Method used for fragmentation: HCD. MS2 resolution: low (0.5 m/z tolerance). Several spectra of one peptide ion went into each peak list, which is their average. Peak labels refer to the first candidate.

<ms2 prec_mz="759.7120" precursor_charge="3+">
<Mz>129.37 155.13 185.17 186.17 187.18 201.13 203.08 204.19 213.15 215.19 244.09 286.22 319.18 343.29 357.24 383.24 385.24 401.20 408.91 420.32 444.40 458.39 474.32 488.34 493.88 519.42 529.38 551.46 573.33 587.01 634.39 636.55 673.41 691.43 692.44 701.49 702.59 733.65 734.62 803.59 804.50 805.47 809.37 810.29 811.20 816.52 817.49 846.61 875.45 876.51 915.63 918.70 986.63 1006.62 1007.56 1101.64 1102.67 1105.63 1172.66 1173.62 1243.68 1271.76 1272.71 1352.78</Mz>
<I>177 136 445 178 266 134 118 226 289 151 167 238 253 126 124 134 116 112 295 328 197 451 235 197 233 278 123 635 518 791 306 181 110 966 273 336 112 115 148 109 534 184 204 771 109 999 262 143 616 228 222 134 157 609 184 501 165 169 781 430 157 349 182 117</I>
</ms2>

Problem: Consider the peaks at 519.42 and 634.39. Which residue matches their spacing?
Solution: The distance between the peaks is 114.97, which fits the residue mass of aspartate (D), 115.03.

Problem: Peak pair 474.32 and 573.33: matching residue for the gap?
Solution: gap=99.01; residue=valine (V); residue mass=99.07

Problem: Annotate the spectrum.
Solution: y2 204.19, y3 319.18, y4 420.32, y5 519.42, y6 634.39, y7 691.43, y8 804.50, y9 875.45, y10 1006.62, y11 1105.63, b4 474.32, b5 573.33, b6 701.49, b7 816.52, b7++ 408.91, b8 915.63, b8++ 458.39, b9 986.63, b9++ 493.88, b10 1101.64, b10++ 551.46, b11 1172.66, b11++ 587.01, b12 1271.76, b12++ 636.55, y2-NH3 187.18, b3-H2O 357.24, y7 iso1 692.44, b6 iso1 702.59, y8 iso1 805.47, b7 iso1 817.49, y9 iso1 876.51, y10 iso1 1007.56, b10 iso1 1102.67, b11 iso1 1173.62, b12 iso1 1272.71

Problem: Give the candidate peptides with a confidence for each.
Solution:
1. RMSVVQDVADAVMALGDVTDGK 0.99

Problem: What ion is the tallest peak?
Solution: The ion at m/z 816.52 is b7, corresponding to the first 7 residues (RMSVVQD), charge 1+.